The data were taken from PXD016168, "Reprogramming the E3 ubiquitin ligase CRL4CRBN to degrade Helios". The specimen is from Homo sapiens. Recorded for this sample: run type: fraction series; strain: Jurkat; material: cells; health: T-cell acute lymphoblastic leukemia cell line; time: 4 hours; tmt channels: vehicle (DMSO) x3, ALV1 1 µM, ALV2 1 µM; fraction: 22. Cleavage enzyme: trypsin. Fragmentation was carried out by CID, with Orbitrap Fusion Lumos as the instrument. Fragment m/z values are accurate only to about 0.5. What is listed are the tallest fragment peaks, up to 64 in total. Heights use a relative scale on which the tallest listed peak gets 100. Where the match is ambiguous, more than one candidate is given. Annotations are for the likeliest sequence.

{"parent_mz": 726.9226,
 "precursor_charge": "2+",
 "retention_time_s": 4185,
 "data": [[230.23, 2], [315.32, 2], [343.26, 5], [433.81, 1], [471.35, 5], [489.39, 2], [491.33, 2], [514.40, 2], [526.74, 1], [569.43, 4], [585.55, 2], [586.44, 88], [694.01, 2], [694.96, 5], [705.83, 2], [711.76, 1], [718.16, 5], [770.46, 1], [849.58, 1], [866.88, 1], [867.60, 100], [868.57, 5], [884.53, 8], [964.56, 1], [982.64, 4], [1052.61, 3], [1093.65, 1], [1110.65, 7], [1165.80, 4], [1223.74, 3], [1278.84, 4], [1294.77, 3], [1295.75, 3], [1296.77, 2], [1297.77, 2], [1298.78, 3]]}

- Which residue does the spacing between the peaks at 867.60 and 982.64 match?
  The gap equals 115.04 and corresponds to aspartate (D), which has a residue mass of 115.03.

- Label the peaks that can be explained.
  y8 867.60
y9 982.64
y10 1110.65
b1 343.26
b2 471.35
b3 586.44
b5 770.46
b6 884.53
b8 1052.61
b9 1165.80
b10 1278.84
y8-H2O 849.58
y10-NH3 1093.65
a1 315.32
prec-H2O^2 718.16
y8 M+1 868.57

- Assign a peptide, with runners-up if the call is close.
  [TMT6plex]-LQDPSNPAIIR
Confidence: secure
Lower-ranked matches: none close